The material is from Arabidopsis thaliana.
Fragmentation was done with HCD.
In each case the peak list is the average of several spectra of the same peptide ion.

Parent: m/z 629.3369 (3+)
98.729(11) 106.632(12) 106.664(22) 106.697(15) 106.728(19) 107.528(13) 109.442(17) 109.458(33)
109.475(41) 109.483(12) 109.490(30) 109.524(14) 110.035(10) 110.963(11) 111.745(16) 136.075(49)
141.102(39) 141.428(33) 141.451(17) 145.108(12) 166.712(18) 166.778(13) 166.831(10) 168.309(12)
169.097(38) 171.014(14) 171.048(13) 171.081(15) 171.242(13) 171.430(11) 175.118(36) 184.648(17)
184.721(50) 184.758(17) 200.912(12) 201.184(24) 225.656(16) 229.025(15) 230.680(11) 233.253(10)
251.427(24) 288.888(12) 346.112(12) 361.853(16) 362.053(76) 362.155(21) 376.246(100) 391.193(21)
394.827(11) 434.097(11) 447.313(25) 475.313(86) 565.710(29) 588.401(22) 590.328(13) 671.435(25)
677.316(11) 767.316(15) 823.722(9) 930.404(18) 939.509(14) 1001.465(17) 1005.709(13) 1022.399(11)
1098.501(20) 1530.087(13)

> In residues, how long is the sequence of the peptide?
14 residues long.

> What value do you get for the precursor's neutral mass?
Taking the proton mass 1.00728 off the m/z and then multiplying by 3 gives 1884.989 Da.

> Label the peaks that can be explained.
imm. Y 136.075
y(1) 175.118
b(1) 376.246
y(3) 391.193
a(2) 447.313
b(2) 475.313
b(3) 588.401
b(4)-H2O 671.435
y(6) 767.316
y(7) 930.404
y(8) 1001.465
y(9) 1098.501

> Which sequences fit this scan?
[+304.2054]-AVITVPAYFNDSQ[+0.9840]R
Conf.: near certain, 98%

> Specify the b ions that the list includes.
b1, b2 and b3.

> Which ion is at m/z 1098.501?
m/z: 1098.501 | Ion: y(9) | Description: the last 9 residues (PAYFNDSQR), charge 1+

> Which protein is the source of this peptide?
Heat shock 70 kDa protein 7, chloroplastic (HSP70-7, Q9LTX9), residues 214 to 227; the same sequence is also encoded elsewhere (other genes: 1).

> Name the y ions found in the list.
y1, y3, y6, y7, y8 and y9.